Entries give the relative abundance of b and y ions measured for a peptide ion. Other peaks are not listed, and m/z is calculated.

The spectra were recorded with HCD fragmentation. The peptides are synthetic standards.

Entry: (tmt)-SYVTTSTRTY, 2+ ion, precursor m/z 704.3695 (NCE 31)
182.081, 10 "y1";
283.129, 30 "y2";
317.202, 45 "b1";
439.230, 6 "y3";
480.266, 46 "b2";
540.278, 9 "y4";
563.309, 100 "b8 2+";
579.334, 56 "b3";
613.833, 33 "b9 2+";
627.310, 15 "y5";
680.382, 49 "b4";
728.357, 22 "y6";
781.429, 41 "b5";
829.405, 56 "y7";
868.461, 38 "b6";
928.473, 53 "y8";
969.509, 18 "b7";
1091.537, 58 "y9"

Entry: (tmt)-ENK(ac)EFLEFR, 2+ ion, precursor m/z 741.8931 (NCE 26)
175.119, 75 "y1";
322.187, 100 "y2";
359.213, 46 "b1";
386.706, 12 "b4 2+";
451.230, 9 "y3";
460.240, 17 "b5 2+";
473.256, 15 "b2";
516.782, 11 "b6 2+";
564.314, 7 "y4";
581.303, 9 "b7 2+";
643.361, 25 "b3";
711.382, 49 "y5";
772.404, 75 "b4";
840.425, 13 "y6";
919.472, 48 "b5";
1010.531, 8 "y7";
1032.556, 38 "b6";
1124.573, 32 "y8";
1161.599, 88 "b7";
1308.667, 32 "b8"

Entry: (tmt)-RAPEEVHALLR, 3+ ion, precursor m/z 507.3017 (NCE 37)
175.119, 100 "y1";
193.639, 11 "b1 2+";
229.158, 3 "b2 2+";
288.203, 6 "y2";
305.195, 48 "y5 2+";
342.206, 22 "b4 2+";
354.729, 7 "y6 2+";
386.271, 5 "b1";
401.287, 18 "y3";
406.727, 48 "b5 2+";
456.261, 31 "b6 2+";
472.324, 68 "y4";
524.790, 72 "b7 2+";
532.298, 11 "y9 2+";
560.309, 80 "b8 2+";
609.383, 52 "y5";
616.851, 24 "b9 2+";
673.393, 13 "b10 2+";
683.404, 25 "b4";
708.452, 16 "y6";
812.446, 32 "b5";
837.494, 12 "y7";
911.515, 19 "b6";
966.537, 3 "y8";
1063.589, 10 "y9";
1134.627, 5 "y10"